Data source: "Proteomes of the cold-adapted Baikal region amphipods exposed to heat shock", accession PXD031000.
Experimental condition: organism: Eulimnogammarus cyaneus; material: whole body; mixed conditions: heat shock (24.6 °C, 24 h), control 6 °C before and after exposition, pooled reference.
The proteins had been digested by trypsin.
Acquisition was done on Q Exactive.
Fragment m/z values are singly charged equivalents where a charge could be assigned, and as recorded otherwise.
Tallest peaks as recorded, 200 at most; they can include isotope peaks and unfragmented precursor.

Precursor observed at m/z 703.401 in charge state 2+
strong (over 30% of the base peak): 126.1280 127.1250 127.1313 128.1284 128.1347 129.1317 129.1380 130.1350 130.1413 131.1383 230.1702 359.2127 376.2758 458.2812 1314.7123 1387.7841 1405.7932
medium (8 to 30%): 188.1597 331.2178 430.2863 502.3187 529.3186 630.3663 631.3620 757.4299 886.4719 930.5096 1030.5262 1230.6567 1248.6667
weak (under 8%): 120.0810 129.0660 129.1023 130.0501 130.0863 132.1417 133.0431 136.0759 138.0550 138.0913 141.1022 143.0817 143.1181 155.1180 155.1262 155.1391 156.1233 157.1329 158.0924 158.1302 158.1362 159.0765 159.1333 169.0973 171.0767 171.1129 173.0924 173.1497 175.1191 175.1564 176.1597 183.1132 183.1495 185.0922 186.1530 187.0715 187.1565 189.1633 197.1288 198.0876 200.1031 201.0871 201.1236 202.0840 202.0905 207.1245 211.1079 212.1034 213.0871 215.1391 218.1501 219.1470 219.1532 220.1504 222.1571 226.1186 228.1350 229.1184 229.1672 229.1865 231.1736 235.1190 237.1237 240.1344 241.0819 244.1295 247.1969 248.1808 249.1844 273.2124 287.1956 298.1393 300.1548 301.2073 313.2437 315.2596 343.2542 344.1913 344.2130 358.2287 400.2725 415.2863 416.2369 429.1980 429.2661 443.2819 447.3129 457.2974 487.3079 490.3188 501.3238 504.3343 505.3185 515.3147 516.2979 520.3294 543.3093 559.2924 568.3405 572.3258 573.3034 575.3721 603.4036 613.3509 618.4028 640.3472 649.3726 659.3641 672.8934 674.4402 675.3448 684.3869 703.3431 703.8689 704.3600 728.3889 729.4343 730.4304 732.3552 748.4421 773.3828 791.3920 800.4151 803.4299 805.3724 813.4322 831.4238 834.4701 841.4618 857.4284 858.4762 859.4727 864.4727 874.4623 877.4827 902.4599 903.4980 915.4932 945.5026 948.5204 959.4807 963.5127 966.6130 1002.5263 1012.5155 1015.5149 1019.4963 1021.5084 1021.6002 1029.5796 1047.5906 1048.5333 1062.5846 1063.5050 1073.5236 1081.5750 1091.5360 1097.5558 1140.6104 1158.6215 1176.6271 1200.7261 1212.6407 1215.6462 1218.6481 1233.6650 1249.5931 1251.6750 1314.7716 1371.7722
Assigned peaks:
y1 376.28
y2 447.31
y3 504.33
y4 575.37
y5 674.44
y6 834.47
y7 963.51
y8 1062.58
b2 344.21
b3 443.28
b4 572.33
b5 732.36
b6 831.42
b7 902.46
b8 959.48
b9 1030.53
y2-NH3 430.29
y3-NH3 487.31
y7-H2O 945.50
b9-H2O 1012.52
a3 415.29
a5 704.36
a6 803.43
a7 874.46
a9 1002.53
precursor 1405.79
imm C(cam) 133.04
whole tag 230.17
tag reporter 126.13
tag reporter 127.13
tag reporter 127.13
tag reporter 128.13
tag reporter 128.13
tag reporter 129.13
tag reporter 129.14
tag reporter 130.14
tag reporter 130.14
tag reporter 131.14
tag reporter isotope 132.14
whole tag isotope 231.17
Peptide candidates: {"[TMT6plex]-GGVEC[Carbamidomethyl]VAGAK[TMT6plex]": "high"}
PTMs: a TMT 6/10/11-plex tag on the N-terminus, carbamidomethylation on C5 and a TMT 6/10/11-plex tag on K10 | Precursor neutral mass: 1404.787 Da | Residues whose order the peaks leave open: G1-G2